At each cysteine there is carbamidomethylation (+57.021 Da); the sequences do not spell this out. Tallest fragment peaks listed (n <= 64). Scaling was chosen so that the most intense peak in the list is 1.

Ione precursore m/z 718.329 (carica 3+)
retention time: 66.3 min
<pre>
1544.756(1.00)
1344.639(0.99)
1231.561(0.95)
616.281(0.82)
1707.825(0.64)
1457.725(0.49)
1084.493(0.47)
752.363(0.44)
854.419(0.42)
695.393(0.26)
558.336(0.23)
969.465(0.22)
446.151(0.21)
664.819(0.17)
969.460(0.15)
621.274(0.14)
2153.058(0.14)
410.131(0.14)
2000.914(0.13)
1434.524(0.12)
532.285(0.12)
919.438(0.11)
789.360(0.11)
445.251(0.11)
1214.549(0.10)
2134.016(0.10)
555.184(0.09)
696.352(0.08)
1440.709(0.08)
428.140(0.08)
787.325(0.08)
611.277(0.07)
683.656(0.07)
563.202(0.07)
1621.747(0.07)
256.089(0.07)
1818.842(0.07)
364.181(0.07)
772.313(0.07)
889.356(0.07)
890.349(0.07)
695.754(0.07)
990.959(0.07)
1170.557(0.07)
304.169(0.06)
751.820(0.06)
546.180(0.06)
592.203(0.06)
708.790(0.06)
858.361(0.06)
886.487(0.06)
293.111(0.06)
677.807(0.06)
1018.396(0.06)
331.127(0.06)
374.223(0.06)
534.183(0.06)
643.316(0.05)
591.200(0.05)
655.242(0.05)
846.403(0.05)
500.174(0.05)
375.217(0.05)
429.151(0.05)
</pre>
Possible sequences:
  DGGSEYSLIFDNCHLAAQR	near certain
Mods: only the fixed ones
Formula: C91H137N27O32S
Monoisotopic mass: 2151.9644 Da
Matched intensity: 65%
Bonds covered: 11 of 18
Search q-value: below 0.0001
Measured neutral mass: 2151.965 Da
Residues the ladder does not order: D1-G2, G3-E5, N12-C13, A16-R19
Annotation: 1544.756 is y13, 1344.639 is y11, 1231.561 is y10, 616.281 is y10 2+, 1707.825 is y14, 1457.725 is y12, 1084.493 is y9, 854.419 is y14 2+, 695.393 is y6, 558.336 is y5, 969.465 is y8, 446.151 is b5, 445.251 is y4, 1440.709 is y12-NH3, 428.140 is b5-H2O, 1818.842 is y15-H2O, 990.959 is y17 2+, 293.111 is int(EY), 331.127 is int(GGSE), 591.200 is b6-H2O

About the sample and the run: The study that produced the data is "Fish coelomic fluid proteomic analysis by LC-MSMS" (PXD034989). Protease used: trypsin. Instrument for these spectra: timsTOF Pro.